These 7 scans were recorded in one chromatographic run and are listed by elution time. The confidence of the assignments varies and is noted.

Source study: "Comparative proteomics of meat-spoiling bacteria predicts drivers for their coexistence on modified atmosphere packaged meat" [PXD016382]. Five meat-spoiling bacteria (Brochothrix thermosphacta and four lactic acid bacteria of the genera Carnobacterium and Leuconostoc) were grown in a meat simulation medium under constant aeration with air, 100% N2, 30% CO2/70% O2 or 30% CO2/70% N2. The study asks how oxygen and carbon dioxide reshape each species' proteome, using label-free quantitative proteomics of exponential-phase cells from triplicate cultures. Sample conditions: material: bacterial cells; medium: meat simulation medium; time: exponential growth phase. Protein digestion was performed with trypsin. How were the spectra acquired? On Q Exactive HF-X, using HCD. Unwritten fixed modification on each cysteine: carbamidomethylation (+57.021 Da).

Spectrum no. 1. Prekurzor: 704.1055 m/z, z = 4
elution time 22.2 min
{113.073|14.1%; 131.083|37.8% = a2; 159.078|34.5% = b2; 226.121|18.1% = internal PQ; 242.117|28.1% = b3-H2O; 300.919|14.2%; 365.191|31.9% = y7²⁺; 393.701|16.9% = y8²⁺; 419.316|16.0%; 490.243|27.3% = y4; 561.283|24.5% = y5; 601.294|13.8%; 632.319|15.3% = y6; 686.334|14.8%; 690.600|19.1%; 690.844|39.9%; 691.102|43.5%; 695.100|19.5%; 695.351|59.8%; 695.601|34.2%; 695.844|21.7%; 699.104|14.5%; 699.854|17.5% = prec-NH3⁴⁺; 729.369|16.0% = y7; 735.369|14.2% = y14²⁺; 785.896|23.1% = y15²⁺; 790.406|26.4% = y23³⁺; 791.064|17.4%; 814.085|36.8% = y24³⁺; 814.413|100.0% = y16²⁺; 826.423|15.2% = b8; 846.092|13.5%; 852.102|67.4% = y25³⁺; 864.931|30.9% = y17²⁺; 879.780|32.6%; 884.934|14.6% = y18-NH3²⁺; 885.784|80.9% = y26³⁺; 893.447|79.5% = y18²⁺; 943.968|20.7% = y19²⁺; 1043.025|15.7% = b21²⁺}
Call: GTTNARPQTTGTGTTRPQSNGPAASNNR
Estimated probability: 0.99
Explained intensity: 67%; Cleavage: one end was not made by the enzyme

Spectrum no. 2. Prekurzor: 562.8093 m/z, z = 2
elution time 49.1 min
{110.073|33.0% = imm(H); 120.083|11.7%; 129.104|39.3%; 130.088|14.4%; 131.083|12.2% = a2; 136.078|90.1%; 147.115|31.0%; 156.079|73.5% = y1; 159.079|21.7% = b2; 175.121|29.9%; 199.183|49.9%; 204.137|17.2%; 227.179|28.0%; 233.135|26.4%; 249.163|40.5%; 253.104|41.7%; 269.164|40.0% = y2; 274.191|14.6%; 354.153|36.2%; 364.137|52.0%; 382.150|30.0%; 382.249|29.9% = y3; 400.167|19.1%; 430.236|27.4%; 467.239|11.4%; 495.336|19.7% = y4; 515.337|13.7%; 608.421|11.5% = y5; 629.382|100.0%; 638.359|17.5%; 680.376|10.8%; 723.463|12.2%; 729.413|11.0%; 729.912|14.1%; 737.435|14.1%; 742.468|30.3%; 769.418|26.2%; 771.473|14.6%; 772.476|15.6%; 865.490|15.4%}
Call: TGNEDLIILH
Estimated probability: 0.99
Explained intensity: 21%; Cleavage: one end was not made by the enzyme

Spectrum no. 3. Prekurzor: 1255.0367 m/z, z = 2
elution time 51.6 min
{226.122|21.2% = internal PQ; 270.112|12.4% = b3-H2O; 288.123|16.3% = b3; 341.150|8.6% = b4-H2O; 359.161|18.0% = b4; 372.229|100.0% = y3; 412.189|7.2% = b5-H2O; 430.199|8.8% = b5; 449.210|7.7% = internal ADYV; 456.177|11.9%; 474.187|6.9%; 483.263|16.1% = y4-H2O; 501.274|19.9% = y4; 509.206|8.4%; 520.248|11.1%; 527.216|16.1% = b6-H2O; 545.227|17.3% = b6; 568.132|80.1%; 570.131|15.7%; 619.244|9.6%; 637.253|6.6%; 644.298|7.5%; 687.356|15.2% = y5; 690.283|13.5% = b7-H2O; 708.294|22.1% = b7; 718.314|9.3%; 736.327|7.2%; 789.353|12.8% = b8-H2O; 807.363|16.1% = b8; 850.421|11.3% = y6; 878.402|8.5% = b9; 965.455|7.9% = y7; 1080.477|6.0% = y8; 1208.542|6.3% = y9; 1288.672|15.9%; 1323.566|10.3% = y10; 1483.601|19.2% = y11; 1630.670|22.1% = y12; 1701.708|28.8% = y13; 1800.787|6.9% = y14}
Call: ASEAADYVAFCDQDDYWEPQK with an M+1 precursor
Estimated probability: 0.99
Explained intensity: 71%

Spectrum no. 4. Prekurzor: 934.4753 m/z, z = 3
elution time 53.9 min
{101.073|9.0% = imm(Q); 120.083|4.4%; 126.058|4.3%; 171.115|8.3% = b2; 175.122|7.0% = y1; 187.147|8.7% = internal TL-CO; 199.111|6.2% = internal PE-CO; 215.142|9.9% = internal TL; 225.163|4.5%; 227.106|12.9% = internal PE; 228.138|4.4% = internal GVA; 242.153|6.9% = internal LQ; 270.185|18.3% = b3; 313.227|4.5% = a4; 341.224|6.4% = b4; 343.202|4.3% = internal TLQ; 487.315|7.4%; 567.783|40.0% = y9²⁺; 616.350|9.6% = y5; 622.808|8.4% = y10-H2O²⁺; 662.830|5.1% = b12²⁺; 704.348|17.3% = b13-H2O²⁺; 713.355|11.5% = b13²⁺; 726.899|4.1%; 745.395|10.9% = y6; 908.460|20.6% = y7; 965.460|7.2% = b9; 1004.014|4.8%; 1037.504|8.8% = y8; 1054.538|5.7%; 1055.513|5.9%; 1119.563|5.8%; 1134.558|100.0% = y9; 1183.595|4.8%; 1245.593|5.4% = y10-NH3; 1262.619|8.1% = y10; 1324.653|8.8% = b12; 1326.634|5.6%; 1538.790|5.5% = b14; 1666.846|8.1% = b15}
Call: LGVAGEWDHPYVTLQPEYEEAQIR with an M+1 precursor
Estimated probability: 0.99
Explained intensity: 87%

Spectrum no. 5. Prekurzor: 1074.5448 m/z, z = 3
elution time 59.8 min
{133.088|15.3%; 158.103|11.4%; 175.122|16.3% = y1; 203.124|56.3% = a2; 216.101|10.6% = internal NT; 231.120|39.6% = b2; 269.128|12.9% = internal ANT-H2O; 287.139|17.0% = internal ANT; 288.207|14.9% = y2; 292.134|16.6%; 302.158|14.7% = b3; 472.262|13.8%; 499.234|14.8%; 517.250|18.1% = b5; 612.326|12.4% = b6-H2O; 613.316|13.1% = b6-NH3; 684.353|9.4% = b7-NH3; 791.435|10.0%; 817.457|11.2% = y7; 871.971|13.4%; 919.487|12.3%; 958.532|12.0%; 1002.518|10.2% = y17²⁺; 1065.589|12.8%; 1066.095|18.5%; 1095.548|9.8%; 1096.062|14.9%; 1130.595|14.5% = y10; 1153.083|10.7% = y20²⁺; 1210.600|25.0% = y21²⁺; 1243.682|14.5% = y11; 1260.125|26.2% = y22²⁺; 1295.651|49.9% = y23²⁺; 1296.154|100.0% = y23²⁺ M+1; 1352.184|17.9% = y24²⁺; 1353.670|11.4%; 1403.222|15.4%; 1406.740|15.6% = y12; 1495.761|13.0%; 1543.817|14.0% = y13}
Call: MVANTIAVDDADLEAFHYLNAQGTELEIR with an M+2 precursor
Estimated probability: 0.90
Explained intensity: 72%

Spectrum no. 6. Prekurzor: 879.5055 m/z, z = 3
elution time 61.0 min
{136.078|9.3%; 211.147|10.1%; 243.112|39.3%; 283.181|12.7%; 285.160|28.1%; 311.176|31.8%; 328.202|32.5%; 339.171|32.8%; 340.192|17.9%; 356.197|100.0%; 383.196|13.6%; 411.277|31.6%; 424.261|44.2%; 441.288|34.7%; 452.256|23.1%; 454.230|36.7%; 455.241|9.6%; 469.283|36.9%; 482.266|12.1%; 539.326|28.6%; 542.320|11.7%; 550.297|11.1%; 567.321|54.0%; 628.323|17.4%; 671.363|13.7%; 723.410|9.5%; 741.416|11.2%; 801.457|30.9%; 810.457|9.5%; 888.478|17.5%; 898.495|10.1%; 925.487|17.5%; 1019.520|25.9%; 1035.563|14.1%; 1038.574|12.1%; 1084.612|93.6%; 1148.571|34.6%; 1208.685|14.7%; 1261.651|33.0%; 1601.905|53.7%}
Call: unassigned

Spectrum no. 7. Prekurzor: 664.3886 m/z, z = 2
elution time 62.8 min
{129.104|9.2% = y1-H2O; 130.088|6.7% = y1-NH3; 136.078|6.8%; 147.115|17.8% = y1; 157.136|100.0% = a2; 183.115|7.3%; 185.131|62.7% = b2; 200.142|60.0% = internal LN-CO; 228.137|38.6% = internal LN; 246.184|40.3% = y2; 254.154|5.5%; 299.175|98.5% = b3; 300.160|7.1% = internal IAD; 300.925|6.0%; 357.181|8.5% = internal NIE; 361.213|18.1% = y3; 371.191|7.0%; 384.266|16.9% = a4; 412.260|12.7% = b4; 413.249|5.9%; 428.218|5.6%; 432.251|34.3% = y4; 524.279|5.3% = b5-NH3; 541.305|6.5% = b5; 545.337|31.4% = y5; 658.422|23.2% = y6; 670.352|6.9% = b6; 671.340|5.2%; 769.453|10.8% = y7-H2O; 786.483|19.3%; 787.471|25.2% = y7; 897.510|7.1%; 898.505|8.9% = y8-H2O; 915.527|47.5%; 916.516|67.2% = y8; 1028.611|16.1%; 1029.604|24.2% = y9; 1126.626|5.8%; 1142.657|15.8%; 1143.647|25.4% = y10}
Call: ALNIEQ(deam)IIADVK
Estimated probability: 0.40
Alternative assignments: ALNIEQIIADVK with an M+1 precursor - 0.35; ALN(deam)IEQIIADVK - 0.20